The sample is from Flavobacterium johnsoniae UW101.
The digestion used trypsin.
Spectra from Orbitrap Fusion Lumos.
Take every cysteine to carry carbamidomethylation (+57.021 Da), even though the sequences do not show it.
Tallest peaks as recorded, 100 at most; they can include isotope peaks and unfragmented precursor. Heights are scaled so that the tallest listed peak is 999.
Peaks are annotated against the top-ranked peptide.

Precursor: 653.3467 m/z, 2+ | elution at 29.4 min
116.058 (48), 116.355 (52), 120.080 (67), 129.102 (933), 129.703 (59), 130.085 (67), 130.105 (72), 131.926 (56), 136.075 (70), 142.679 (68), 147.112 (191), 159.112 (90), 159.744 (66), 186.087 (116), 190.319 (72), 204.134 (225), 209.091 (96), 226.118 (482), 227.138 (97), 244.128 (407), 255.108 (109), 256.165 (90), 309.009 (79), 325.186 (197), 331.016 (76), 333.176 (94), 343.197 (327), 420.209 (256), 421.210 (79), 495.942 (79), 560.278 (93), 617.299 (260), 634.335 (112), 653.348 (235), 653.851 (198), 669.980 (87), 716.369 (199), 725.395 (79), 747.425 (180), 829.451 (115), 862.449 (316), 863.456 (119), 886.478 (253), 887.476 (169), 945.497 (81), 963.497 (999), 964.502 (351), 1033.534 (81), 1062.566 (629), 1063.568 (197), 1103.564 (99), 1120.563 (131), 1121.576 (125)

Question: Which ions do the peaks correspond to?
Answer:
y1-H2O	129.102
y1-NH3	130.085
y1-H2O+i	130.105
y1	147.112
y2	204.134
b2-H2O	226.118
b2	244.128
b3-H2O	325.186
y3	333.176
b3	343.197
y4	420.209
y4+i	421.210
y6	634.335
parent²⁺	653.348
parent²⁺+i	653.851
y7	747.425
y8	862.449
y8+i	863.456
b8	886.478
b8+i	887.476
y9	963.497
y9+i	964.502
y10	1062.566
y10+i	1063.568

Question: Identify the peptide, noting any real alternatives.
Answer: DKVTDLTLSEGK, very strong

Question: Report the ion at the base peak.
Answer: At m/z 963.497 the ion is y9, which denotes the last 9 residues (TDLTLSEGK), charge 1+.

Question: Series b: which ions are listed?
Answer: b2, b3 and b8.